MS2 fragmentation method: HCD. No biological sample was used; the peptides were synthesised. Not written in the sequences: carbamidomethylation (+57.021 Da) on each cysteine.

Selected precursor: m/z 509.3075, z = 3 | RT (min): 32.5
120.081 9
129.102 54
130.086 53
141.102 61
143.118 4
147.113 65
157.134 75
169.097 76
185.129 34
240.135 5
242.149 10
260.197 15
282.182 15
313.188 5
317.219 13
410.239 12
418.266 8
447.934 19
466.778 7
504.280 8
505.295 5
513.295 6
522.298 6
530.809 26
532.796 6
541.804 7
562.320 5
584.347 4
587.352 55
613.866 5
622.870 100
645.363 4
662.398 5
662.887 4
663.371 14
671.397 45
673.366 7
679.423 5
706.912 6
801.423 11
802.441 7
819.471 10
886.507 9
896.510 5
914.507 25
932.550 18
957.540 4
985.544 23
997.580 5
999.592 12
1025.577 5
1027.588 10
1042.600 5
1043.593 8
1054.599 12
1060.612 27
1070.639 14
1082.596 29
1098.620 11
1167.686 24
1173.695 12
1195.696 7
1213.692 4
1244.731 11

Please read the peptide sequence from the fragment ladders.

With m/z 509.3075 and charge 3+, the precursor has a neutral mass of 1524.901 Da.

Stepping through the y ions from the C-terminus, beginning from water plus a proton (19.018):
y1 147.113: +128.095 = K
y2 260.197: +113.084 = L/I
y3 317.219: +57.022 = G
y4 418.266: +101.047 = T
y5 505.295: +87.029 = S
y6 562.320: +57.025 = G
y7 663.371: +101.051 = T
y8 819.471: +156.100 = R
y9 932.550: +113.079 = L/I
y10 1060.612: +128.062 = Q
y11 1173.695: +113.083 = L/I
y12 1244.731: +71.036 = A
How far from the last y ion to MH+? 281.18 = residues not identified by this step

b series, reading in from the N-terminus, initial value a proton (1.007):
b2 185.129: +184.122 = possibly A + L/I
b3 282.182: +97.053 = P

The steps fix [184.122]PALQLRTGSTGLK, where a mass stands for residues that they leave open. Read L as L or I.

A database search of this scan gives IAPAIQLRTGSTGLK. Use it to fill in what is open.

184.122 = IA (calculated 184.121)
The whole peptide comes to 1524.899 Da, against 1524.901 measured.

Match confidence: high
Labelled peaks:
- y1, 147.11
- y2, 260.20
- y3, 317.22
- y4, 418.27
- y5, 505.30
- y6, 562.32
- y7, 663.37
- y8, 819.47
- y8^2, 410.24
- y9, 932.55
- y9^2, 466.78
- y10, 1060.61
- y10^2, 530.81
- y11, 1173.70
- y11^2, 587.35
- y12, 1244.73
- y12^2, 622.87
- y13^2, 671.40
- y13^3, 447.93
- y14^2, 706.91
- b2, 185.13
- b3, 282.18
- y1-H2O, 129.10
- y1-NH3, 130.09
- y7-H2O, 645.36
- y8-NH3, 802.44
- y10-H2O, 1042.60
- y10-NH3, 1043.59
- y10-NH3^2, 522.30
- y12-H2O^2, 613.87
- y13-NH3^2, 662.89
- a2, 157.13
- int. AP-CO, 141.10
- int. AP, 169.10
- int. APA, 240.14
- int. IQ, 242.15
- int. AIQ, 313.19
- int. PAIQLR, 679.42